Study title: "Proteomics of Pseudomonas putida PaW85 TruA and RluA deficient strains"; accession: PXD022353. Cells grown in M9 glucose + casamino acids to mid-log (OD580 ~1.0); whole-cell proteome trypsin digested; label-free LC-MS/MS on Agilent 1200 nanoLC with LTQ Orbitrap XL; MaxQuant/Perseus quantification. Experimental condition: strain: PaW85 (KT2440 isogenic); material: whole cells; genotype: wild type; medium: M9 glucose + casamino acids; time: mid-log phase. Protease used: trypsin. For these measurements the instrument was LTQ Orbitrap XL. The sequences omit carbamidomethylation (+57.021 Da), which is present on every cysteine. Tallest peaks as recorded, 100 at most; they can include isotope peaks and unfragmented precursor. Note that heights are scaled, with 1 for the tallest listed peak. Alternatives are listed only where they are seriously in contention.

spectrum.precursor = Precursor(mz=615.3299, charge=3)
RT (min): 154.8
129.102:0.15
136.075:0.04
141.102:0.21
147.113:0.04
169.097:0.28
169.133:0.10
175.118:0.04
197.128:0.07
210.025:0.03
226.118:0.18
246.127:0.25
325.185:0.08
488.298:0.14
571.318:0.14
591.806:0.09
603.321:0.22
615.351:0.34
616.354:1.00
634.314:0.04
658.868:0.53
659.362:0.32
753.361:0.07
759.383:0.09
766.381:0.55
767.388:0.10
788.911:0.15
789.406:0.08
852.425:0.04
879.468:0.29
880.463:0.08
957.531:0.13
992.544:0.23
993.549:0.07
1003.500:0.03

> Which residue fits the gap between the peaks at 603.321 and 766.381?
The spacing comes out at 163.060. That corresponds to tyrosine (Y), residue mass 163.063.

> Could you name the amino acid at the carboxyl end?
Lysine, symbol K.

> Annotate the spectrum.
147.113  y1+
488.298  y4+
603.321  y5+
766.381  y6+
879.468  y7+
992.544  y8+
658.868  y11++
788.911  y13++
169.097  b2+
753.361  b7+
852.425  b8+
129.102  y1-H2O+
141.102  a2+
169.133  internal-PV-CO
197.128  internal-PV
226.118  internal-PQ
325.185  internal-PQV
136.075  imm. Y
767.388  y6+ M+1
789.406  y13++ M+1
993.549  y8+ M+1

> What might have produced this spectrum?
APVMEPQVLLYDANRK (confidence 99%)